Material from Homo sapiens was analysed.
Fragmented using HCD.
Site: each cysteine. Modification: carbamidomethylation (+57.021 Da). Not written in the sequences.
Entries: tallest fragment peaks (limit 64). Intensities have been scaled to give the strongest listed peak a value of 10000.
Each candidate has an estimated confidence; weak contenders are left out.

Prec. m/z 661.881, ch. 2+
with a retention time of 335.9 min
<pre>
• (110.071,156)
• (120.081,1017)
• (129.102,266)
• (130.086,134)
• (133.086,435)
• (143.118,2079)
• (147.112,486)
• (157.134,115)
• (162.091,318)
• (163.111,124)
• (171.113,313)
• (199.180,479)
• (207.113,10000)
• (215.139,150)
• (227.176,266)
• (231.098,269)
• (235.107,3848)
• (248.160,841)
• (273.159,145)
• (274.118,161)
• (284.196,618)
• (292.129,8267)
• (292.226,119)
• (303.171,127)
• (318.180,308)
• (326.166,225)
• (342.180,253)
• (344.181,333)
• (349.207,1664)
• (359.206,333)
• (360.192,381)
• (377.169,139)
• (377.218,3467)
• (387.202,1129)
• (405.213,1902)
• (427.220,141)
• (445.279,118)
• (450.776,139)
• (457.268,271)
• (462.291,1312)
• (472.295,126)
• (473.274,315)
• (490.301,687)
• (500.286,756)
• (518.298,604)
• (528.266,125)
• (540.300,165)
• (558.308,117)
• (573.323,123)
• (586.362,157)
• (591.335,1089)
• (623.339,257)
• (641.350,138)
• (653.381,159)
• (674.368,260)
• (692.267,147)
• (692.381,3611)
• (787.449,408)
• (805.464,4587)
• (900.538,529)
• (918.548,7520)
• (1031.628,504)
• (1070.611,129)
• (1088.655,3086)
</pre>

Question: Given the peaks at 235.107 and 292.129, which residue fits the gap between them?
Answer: The observed gap, 57.022, agrees with the residue mass of glycine (G), 57.021.

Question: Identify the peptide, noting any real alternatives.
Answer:
1. SFGILLTELTTK (confidence 99%)

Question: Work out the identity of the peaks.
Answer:
mz,ion
120.081,F immonium
129.102,y1-H2O+
130.086,y1-NH3+
143.118,internal GI-CO
147.112,y1+
171.113,internal GI
199.180,internal IL-CO
207.113,a2+
215.139,internal LT
227.176,internal IL
231.098,internal TE
235.107,b2+
248.160,y2+
274.118,b3-H2O+
284.196,internal GIL
292.129,b3+
318.180,internal FGI
344.181,internal LTE
349.207,y3+
377.218,a4+
387.202,b4-H2O+
405.213,b4+
450.776,y8-H2O++
457.268,internal LLTE
462.291,y4+
490.301,a5+
500.286,b5-H2O+
518.298,b5+
573.323,y5-H2O+
591.335,y5+
674.368,y6-H2O+
692.381,y6+
787.449,y7-H2O+
805.464,y7+
900.538,y8-H2O+
918.548,y8+
1031.628,y9+
1088.655,y10+

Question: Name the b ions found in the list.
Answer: b2, b3, b4 and b5.